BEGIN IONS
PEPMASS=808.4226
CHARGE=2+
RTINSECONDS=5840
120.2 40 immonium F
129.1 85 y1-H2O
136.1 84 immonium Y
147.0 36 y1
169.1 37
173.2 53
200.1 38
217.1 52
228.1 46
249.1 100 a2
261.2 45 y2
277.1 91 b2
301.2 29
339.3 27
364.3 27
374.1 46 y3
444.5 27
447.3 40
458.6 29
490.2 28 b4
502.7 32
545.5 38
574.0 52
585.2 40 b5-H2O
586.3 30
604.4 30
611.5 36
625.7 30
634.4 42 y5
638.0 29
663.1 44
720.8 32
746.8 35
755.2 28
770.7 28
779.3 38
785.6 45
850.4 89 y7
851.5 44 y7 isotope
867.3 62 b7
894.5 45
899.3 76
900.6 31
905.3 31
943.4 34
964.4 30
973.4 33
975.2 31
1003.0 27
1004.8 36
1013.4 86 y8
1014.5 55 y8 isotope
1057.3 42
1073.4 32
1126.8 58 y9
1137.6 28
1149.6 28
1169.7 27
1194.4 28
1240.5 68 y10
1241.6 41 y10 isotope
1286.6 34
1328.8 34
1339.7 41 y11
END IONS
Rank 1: EFVNLYTDFILNK
Confidence: firm
Mods: none; Formula: C77H114N16O22; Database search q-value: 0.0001; Source protein: Ubiquitin-protein ligase E3A (ube3a.S, Q7ZTL9); Position in protein: 745-757; Precursor neutral mass: 1614.831 Da; Residues the ladder does not order: E1-F2, F9-I10

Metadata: Sample source (organism): Xenopus laevis. The proteins were cleaved with trypsin. Tandem mass spectra were obtained on Orbitrap Fusion by means of HCD fragmentation. MS2 resolution: low (0.5 m/z tolerance).